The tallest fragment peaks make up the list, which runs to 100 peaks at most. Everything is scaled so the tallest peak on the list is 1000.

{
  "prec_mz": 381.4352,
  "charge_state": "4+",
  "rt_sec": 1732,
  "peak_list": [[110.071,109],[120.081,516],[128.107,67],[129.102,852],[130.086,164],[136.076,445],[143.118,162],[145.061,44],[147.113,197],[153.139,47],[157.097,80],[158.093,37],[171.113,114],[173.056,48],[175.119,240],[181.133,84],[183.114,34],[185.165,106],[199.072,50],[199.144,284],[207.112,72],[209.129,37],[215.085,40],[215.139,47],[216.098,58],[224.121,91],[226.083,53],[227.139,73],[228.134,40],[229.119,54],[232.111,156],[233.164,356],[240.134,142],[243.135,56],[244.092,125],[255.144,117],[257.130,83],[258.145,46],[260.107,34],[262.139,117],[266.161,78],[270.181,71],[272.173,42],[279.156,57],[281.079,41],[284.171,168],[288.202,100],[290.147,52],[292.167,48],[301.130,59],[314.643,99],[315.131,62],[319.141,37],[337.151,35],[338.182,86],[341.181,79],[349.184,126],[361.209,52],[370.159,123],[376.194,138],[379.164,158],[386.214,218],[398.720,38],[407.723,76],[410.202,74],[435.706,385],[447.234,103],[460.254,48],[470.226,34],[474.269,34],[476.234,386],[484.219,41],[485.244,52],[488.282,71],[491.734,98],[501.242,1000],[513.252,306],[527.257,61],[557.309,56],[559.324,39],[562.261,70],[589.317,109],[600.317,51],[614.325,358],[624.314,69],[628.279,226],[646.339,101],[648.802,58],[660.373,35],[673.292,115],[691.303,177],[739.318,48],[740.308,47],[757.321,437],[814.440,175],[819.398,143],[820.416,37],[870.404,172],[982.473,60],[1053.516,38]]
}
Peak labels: 110.071 [imm(H)], 129.102 [y1-H2O], 130.086 [y1-NH3], 136.076 [imm(Y)], 147.113 [y1], 199.144 [a2], 209.129 [b2-H2O], 224.121 [y3^2], 227.139 [b2], 266.161 [y2-H2O], 284.171 [y2], 315.131 [int. NEA], 337.151 [y5-H2O^2], 341.181 [b3], 410.202 [y6^2], 447.234 [y3], 470.226 [b4], 491.734 [y7^2], 527.257 [y8^2], 562.261 [y4], 648.802 [y10^2], 673.292 [y5-H2O], 691.303 [y5], 819.398 [y6], 982.473 [y7]
Possible sequences:
- (+42.01)-AINEAYKEDYHK, secure, 99%
Mods: acetylation on the N-terminus; Molecular formula: C68H99N17O23; Share of listed intensity explained: 29%; Backbone bonds with an ion: 10 of 11; Species: Homo sapiens; Measured neutral mass: 1521.712 Da; Order not shown by the fragments: A1-I2

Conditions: The sample was obtained from Homo sapiens. Conditions of this sample: clinical group: histologically normal; time: adult; material: CD8+ T cells; extract: SDS-PAGE gel protein fractionation; method: gel fractionation, LTQ Orbitrap Elite; fraction: 11. Digestion enzyme: trypsin. Tandem mass spectra were obtained by HCD.